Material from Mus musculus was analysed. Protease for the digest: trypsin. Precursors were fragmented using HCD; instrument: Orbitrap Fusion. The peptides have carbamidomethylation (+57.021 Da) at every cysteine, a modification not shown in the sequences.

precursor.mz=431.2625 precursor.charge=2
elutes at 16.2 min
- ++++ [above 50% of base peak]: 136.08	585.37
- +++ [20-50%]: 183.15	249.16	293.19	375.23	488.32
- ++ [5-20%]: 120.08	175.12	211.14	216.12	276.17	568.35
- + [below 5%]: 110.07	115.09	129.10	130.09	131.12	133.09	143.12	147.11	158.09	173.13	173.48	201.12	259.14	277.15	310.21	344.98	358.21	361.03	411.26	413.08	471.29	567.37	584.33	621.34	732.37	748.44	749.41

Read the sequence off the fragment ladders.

The neutral mass calculated from the precursor m/z 431.2625 and charge 2+ is 860.510 Da.

y series | from C-terminus | start H2O + H+ (19.018):
y1 175.12: +156.10 = R
y2 276.17: +101.05 = T
y3 375.23: +99.06 = V
y4 488.32: +113.09 = L/I
y5 585.37: +97.05 = P
y6 748.44: +163.07 = Y
MH+ - last y ion: 113.08 = L/I

The match is the peptide LYPIVTR. Its calculated mass is 860.512 Da. Caveat: nothing in these steps tells L from I.

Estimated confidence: confident, 99%
Marked peaks: 136.08 is immonium Y | 158.09 is y1-17 | 173.13 is VT-28 internal | 175.12 is y1 | 183.15 is PI-28 internal | 201.12 is VT internal | 211.14 is PI internal | 249.16 is a2 | 276.17 is y2 | 277.15 is b2 | 293.19 is y5(2+) | 310.21 is PIV internal | 358.21 is y3-17 | 375.23 is y3 | 411.26 is PIVT internal | 471.29 is y4-17 | 488.32 is y4 | 567.37 is y5-18 | 568.35 is b5-18 | 585.37 is y5 | 748.44 is y6